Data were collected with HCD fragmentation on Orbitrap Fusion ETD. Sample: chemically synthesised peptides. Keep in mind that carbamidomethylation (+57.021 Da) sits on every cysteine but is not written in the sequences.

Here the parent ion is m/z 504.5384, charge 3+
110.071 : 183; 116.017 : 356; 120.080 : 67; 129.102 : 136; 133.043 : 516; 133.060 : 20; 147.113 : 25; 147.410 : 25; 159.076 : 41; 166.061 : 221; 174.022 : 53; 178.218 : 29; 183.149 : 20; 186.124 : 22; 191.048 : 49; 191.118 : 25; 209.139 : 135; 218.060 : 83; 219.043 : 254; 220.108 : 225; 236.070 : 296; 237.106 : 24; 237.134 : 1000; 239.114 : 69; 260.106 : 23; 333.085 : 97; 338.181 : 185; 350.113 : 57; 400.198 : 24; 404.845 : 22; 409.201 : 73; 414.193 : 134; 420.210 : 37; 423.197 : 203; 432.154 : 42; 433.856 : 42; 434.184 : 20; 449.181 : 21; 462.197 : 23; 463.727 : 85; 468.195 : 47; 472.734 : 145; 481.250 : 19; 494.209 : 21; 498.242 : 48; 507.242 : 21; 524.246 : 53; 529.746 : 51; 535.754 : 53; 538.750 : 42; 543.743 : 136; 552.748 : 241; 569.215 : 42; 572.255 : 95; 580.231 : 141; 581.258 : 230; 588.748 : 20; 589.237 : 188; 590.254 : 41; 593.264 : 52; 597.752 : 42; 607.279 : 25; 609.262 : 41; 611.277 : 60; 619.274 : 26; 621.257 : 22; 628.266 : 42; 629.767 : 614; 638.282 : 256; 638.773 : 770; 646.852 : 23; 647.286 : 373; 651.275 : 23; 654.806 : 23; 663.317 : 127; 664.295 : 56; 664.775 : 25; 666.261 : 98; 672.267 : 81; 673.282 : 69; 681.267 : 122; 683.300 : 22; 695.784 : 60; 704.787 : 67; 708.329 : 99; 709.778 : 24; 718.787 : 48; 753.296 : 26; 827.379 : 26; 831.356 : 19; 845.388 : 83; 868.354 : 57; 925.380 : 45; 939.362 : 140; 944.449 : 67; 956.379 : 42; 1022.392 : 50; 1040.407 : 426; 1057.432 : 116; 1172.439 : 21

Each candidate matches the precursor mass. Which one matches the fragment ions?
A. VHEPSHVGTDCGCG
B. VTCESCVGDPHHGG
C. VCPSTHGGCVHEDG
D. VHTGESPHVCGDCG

Select D (VHTGESPHVCGDCG). Matches among the b and y ions: 6 for A, 5 for B, 3 for C and 14 for D.

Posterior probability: 99%
Assigned peaks: 236.070 [y(2) +CG], 237.134 [b(2) +VH], 338.181 [b(3) +T], 524.246 [b(5) +GE], 611.277 [b(6) +S], 708.329 [b(7) +P], 845.388 [b(8) +H], 423.197 [b(8)(2+)], 944.449 [b(9) +V], 472.734 [b(9)(2+)], 552.748 [b(10)(2+) +C], 581.258 [b(11)(2+) +G], 638.773 [b(12)(2+) +D], 718.787 [b(13)(2+) +C], 218.060 [y(2)-18], 333.085 [y(3)-18], 593.264 [b(6)-18], 827.379 [b(8)-18], 414.193 [b(8)-18(2+)], 463.727 [b(9)-18(2+)], 543.743 [b(10)-18(2+)], 572.255 [b(11)-18(2+)], 629.767 [b(12)-18(2+)], 709.778 [b(13)-18(2+)], 209.139 [a(2)], 159.076 [internal TG], 239.114 [internal HT], 260.106 [internal VC], 432.154 [internal VCGD], 666.261 [internal PHVCGD], 110.071 [Imm-H], 133.043 [Imm-C(cam)]